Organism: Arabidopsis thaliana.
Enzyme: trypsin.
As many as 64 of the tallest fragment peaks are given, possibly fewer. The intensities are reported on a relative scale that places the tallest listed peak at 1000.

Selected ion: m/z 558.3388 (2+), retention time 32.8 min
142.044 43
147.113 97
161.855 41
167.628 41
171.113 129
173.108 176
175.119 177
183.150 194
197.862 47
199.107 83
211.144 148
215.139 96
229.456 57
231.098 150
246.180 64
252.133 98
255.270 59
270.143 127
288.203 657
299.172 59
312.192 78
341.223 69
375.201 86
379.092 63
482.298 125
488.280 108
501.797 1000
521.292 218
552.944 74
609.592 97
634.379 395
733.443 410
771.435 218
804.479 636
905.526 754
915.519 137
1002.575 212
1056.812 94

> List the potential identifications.
LPTAVLSTSVK
Reliability: 99%

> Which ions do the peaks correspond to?
- 147.113: y1+
- 171.113: internal AV
- 183.150: a2+
- 199.107: internal PT
- 211.144: b2+
- 246.180: y2+
- 252.133: internal PTA-H2O
- 270.143: internal PTA
- 312.192: b3+
- 482.298: b5+
- 501.797: y10++
- 521.292: y5+
- 634.379: y6+
- 733.443: y7+
- 804.479: y8+
- 905.526: y9+
- 1002.575: y10+

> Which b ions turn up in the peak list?
b2, b3 and b5.

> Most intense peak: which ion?
m/z 501.797 is y10++: the last 10 residues (PTAVLSTSVK), charge 2+.

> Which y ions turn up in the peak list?
y1, y2, y5, y6, y7, y8, y9 and y10.